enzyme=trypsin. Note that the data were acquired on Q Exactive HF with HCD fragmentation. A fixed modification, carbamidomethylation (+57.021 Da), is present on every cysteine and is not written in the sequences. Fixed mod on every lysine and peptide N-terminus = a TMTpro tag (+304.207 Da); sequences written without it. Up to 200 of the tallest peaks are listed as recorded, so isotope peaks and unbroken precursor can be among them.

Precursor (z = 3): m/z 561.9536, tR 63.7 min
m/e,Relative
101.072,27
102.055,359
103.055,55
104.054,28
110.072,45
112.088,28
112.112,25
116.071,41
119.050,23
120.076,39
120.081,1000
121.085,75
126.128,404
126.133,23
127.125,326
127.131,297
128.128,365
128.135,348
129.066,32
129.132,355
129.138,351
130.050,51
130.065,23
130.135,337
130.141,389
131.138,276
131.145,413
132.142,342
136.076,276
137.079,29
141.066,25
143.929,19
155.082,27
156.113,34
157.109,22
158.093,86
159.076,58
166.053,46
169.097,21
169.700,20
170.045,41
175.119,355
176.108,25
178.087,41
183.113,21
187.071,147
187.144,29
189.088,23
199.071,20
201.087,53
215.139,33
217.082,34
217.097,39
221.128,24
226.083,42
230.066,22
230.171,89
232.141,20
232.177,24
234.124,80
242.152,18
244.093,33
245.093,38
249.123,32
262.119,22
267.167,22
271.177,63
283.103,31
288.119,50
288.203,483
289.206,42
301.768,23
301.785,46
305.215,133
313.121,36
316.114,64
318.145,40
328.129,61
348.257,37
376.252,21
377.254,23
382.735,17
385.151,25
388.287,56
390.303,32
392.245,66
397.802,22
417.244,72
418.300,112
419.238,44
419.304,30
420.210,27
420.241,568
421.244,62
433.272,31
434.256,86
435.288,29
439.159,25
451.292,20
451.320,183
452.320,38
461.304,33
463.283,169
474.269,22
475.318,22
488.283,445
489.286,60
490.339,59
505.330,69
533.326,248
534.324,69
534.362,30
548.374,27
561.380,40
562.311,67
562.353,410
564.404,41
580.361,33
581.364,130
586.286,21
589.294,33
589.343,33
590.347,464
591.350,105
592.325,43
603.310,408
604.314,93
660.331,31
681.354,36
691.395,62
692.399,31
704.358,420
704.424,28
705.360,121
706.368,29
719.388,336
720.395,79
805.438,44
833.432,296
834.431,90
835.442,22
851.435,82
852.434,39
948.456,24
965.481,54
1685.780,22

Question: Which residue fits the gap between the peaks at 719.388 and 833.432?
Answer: Observed difference: 114.044. Matching residue: asparagine (N). Residue mass: 114.043.

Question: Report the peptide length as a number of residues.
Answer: Its length is 12 residues.

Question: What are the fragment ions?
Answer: 175.12 = y1, 288.20 = y2, 417.24 = y3, 488.28 = y4, 603.31 = y5, 704.36 = y6, 420.24 = b1, 533.33 = b2, 590.35 = b3, 719.39 = b4, 833.43 = b5, 157.11 = y1-H2O, 158.09 = y1-NH3, 271.18 = y2-NH3, 586.29 = y5-NH3, 392.25 = a1, 505.33 = a2, 691.40 = a4, 805.44 = a5, 159.08 = int(GE-CO), 187.07 = int(GE), 189.09 = int(TD-CO), 199.07 = int(TD-H2O), 201.09 = int(AE), 217.08 = int(TD), 221.13 = int(FT-CO), 226.08 = int(EN-H2O), 234.12 = int(NF-CO), 244.09 = int(EN), 249.12 = int(FT), 262.12 = int(NF), 288.12 = int(TDA), 316.11 = int(DAE), 102.06 = immonium E, 112.09 = immonium R-NH3, 120.08 = immonium F, 305.22 = tag ion, 126.13 = reporter, 126.13 = reporter, 127.13 = reporter, 127.13 = reporter, 128.13 = reporter, 128.14 = reporter, 129.13 = reporter, 129.14 = reporter, 130.14 = reporter, 130.14 = reporter, 131.14 = reporter, 131.15 = reporter, 132.14 = reporter, 121.09 = immonium F M+1, 289.21 = y2 M+1, 421.24 = b1 M+1, 489.29 = y4 M+1, 534.32 = b2 M+1, 591.35 = b3 M+1, 604.31 = y5 M+1, 692.40 = a4 M+1, 705.36 = y6 M+1, 706.37 = y6 M+2, 720.40 = b4 M+1, 834.43 = b5 M+1, 835.44 = b5 M+2

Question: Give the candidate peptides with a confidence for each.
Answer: DLGENFTDAEIR [0.99]